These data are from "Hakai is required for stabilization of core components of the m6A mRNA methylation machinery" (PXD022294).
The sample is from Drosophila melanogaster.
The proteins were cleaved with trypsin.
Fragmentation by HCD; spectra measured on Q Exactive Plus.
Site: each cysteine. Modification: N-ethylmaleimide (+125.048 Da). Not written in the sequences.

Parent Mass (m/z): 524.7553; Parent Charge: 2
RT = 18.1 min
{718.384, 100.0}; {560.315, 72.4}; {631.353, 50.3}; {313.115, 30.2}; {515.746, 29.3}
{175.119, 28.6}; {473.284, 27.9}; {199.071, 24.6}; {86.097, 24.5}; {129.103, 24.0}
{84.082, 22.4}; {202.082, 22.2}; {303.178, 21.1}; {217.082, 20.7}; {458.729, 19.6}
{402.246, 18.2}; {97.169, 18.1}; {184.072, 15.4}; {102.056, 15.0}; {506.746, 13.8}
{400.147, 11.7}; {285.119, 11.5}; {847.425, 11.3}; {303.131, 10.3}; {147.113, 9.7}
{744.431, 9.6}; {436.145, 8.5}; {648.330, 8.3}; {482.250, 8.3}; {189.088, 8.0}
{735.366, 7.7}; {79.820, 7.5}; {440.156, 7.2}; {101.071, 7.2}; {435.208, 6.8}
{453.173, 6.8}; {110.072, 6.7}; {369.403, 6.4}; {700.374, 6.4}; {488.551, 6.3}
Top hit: GGSESASAVQR
Reliability: high, 99%
Not ruled out: none
Elemental formula: C40H69N15O18
Explained intensity: 71%
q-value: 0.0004
Source protein: Leucine-rich repeat, isoform F (LRR, A0A0B4KEE7)
Taxon: Drosophila melanogaster
Order not fixed by the main ion series: G1-S3
Ions assigned:
{718.384, 100.0} <y7+>; {560.315, 72.4} <y5+>; {631.353, 50.3} <y6+>; {313.115, 30.2} <b4-H2O+>; {515.746, 29.3} <p-H2O++>
{175.119, 28.6} <y1+>; {473.284, 27.9} <y4+>; {199.071, 24.6} <int(SE-H2O)>; {86.097, 24.5} <?>; {129.103, 24.0} <?>
{84.082, 22.4} <?>; {202.082, 22.2} <b3+>; {303.178, 21.1} <y2+>; {217.082, 20.7} <int(SE)>; {458.729, 19.6} <y9-H2O++>
{402.246, 18.2} <y3+>; {97.169, 18.1} <?>; {184.072, 15.4} <b3-H2O+>; {102.056, 15.0} <E immonium>; {506.746, 13.8} <?>
{400.147, 11.7} <b5-H2O+>; {285.119, 11.5} <?>; {847.425, 11.3} <y8+>; {303.131, 10.3} <?>; {147.113, 9.7} <?>
{744.431, 9.6} <?>; {436.145, 8.5} <?>; {648.330, 8.3} <?>; {482.250, 8.3} <?>; {189.088, 8.0} <int(SE-CO)>
{735.366, 7.7} <?>; {79.820, 7.5} <?>; {440.156, 7.2} <?>; {101.071, 7.2} <Q immonium>; {435.208, 6.8} <?>
{453.173, 6.8} <?>; {110.072, 6.7} <?>; {369.403, 6.4} <?>; {700.374, 6.4} <y7-H2O+>; {488.551, 6.3} <?>